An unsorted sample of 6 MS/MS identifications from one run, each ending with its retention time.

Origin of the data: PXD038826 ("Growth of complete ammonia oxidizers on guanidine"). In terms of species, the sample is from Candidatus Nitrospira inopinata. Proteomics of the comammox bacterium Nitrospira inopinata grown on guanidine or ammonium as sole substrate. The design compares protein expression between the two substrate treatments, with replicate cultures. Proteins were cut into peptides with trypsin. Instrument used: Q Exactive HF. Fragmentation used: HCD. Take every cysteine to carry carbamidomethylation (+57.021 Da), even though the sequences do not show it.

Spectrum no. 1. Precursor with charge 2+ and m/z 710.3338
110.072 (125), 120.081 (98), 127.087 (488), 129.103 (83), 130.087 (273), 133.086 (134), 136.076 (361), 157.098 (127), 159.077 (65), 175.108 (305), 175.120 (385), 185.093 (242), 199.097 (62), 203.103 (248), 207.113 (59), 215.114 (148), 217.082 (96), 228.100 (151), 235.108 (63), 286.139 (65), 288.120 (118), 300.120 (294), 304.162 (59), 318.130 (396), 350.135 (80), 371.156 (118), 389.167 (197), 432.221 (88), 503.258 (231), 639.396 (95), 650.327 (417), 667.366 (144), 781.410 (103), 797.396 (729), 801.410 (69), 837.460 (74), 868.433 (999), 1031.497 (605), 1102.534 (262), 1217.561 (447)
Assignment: TTN(+0.98)AYAFFAQER
Estimated confidence: near certain
Matched peaks:
y1	175.120
y2	304.162
y3	432.221
y4	503.258
y5	650.327
y6	797.396
y7	868.433
y8	1031.497
y9	1102.534
y10	1217.561
b2	203.103
b3	318.130
b4	389.167
b2-18	185.093
b3-18	300.120
b4-18	371.156
a2	175.108
int. AY-28	207.113
int. TN(+0.98)	217.082
int. AY	235.108
int. TN(+0.98)A	288.120
int. N(+0.98)AY	350.135
imm(F)	120.081
imm(Y)	136.076
RT: 41.2 min

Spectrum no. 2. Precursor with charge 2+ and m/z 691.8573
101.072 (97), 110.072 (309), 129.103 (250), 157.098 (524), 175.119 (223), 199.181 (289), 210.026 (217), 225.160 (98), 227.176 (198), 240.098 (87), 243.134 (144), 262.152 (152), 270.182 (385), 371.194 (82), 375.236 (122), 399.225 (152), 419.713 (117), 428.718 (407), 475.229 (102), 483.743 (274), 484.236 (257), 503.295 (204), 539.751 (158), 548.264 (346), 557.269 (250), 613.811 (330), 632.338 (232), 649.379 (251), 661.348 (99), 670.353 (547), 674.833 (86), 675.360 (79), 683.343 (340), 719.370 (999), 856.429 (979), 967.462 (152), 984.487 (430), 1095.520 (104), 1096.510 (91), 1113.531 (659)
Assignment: (+43.01)-LIEQHSEQLSR
Estimated confidence: very likely
Matched peaks:
y1	175.119
y2	262.152
y3	375.236
y4	503.295
y5	632.338
y6	719.370
y7	856.429
y7(2+)	428.718
y8	984.487
y9	1113.531
y9(2+)	557.269
y10(2+)	613.811
b1	157.098
b2	270.182
b3	399.225
y7-18(2+)	419.713
y8-17	967.462
y8-18(2+)	483.743
y8-17(2+)	484.236
y9-18	1095.520
y9-17	1096.510
y9-18(2+)	548.264
a1	129.103
parent-17(2+)	683.343
int. IE	243.134
int. IEQ	371.194
imm(Q)	101.072
imm(H)	110.072
RT: 28.9 min

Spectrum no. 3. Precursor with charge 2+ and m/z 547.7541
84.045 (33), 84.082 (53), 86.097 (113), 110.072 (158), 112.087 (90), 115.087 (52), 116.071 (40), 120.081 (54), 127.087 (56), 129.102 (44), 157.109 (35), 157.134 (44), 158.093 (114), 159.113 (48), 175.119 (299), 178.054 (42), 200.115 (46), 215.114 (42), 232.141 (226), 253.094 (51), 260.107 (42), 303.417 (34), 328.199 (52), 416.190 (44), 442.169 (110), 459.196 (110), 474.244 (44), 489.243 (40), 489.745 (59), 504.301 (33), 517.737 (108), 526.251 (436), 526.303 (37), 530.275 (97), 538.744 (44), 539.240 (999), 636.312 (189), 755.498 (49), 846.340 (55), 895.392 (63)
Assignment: (+43.01)-RGSDFQEGR
Estimated confidence: very likely
Matched peaks:
y1	175.119
y2	232.141
y4	489.243
y5	636.312
y8	895.392
b1	200.115
b4	459.196
y1-18	157.109
y1-17	158.093
y2-17	215.114
b4-17	442.169
b7-17	846.340
parent-18(2+)	538.744
parent-17(2+)	539.240
imm(E-18)	84.045
imm(R-17)	112.087
imm(F)	120.081
RT: 12.2 min

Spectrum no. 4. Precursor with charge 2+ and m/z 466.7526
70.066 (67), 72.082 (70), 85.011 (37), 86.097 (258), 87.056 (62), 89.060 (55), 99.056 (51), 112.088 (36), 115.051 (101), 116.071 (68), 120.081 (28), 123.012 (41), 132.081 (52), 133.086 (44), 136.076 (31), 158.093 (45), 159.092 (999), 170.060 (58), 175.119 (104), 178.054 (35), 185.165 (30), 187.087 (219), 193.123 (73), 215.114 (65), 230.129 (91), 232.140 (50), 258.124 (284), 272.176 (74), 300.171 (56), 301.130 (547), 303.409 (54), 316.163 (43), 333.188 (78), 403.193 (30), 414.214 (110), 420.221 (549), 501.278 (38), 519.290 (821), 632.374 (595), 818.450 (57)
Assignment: (+43.01)-AWLVSTGR
Estimated confidence: very likely
Matched peaks:
y1	175.119
y2	232.140
y3	333.188
y4	420.221
y5	519.290
y6	632.374
y7	818.450
b1	115.051
b2	301.130
b3	414.214
y1-17	158.093
y2-17	215.114
y3-17	316.163
y4-17	403.193
y5-18	501.278
a1	87.056
int. WL-28	272.176
int. WL	300.171
imm(V)	72.082
imm(L/I)	86.097
imm(R-17)	112.088
imm(W)	159.092
RT: 47.2 min

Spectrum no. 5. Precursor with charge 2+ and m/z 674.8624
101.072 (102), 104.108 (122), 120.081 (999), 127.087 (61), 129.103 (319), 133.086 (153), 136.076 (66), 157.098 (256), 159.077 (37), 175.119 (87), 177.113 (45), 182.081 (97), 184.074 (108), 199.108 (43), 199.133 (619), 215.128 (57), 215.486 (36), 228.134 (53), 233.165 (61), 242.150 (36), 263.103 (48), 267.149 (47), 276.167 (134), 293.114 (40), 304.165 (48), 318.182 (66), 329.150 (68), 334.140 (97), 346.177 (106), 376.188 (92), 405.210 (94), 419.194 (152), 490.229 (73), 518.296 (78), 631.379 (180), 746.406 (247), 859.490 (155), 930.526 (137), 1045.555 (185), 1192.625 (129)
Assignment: (+43.01)-LFDALDLLETR
Estimated confidence: very likely
Matched peaks:
y1	175.119
y2	276.167
y3	405.210
y4	518.296
y5	631.379
y6	746.406
y7	859.490
y8	930.526
y9	1045.555
y10	1192.625
b1	157.098
b2	304.165
b3	419.194
b4	490.229
a1	129.103
int. FD	263.103
int. FDA	334.140
imm(F)	120.081
RT: 91.6 min

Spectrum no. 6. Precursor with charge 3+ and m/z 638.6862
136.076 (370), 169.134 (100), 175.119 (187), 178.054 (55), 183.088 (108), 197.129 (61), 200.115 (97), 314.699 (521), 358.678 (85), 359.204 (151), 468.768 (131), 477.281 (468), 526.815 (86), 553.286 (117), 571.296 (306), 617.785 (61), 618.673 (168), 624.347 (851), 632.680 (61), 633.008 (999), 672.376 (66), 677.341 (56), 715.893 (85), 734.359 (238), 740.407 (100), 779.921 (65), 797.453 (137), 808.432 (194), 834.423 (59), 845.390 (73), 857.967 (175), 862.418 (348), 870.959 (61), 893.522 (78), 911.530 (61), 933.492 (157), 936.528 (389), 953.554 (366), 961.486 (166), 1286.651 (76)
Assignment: (+43.01)-RVGGASYQVPVEIRPSR
Estimated confidence: very likely
Matched peaks:
y1	175.119
y3	359.204
y5(2+)	314.699
y8	953.554
y8(2+)	477.281
y9(2+)	526.815
y11(2+)	672.376
y12(2+)	715.893
y14(2+)	779.921
y15(2+)	808.432
y16(2+)	857.967
b1	200.115
b6	571.296
b7	734.359
b8	862.418
b9	961.486
b12	1286.651
y6-17	740.407
y8-17	936.528
y8-17(2+)	468.768
b6-18	553.286
b7-18(2+)	358.678
b8-17	845.390
a8	834.423
a9	933.492
parent-18(3+)	632.680
parent-17(3+)	633.008
int. VP-28	169.134
int. VP	197.129
imm(Y)	136.076
RT: 30.7 min